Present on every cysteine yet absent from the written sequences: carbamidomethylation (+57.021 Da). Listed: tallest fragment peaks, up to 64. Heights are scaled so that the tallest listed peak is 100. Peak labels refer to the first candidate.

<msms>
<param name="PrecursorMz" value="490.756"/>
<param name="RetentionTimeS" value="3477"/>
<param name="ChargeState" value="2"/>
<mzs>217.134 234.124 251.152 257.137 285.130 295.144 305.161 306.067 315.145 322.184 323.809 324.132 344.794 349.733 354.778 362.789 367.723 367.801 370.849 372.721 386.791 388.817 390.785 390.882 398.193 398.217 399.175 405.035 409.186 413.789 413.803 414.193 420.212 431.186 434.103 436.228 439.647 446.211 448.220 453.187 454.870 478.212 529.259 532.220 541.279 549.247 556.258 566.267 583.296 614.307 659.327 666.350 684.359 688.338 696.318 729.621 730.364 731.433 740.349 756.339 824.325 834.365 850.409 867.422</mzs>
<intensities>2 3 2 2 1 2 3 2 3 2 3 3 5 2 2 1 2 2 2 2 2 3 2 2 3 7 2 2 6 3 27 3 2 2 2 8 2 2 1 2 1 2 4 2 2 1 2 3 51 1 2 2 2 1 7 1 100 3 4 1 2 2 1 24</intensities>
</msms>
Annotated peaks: y5 (730.36); y4 (583.30); y6 (867.42); y3 (436.23); b3 (398.22); internal-FFN (409.19); y4-NH3 (566.27); y2-NH3 (305.16); b5 (659.33); y2 (322.18); b2 (251.15); internal-FF (295.14)
Call: LHFFNFR
Confidence: near certain, 98%
Also possible: none
Calculated mass: 979.5028 Da; Matched intensity: 59%; Backbone bonds with an ion: 5 of 6; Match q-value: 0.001; Specificity: one end was not made by the enzyme

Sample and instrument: The sample originates from Bos taurus. The study follows proteome changes across preimplantation development of bovine embryos produced in vivo in superovulated, inseminated donor cows. Pools of embryos at successive stages (8-12 cell, morula, compact morula, blastocyst in these runs) were compared by label-free spectral counting, with pairwise comparisons between consecutive stages. The sample: strain: Holstein (donor dams); material: pooled embryos; setting: developed in vivo; time: 8-12 cell stage. Protein cleavage by trypsin. MS instrument: timsTOF Pro.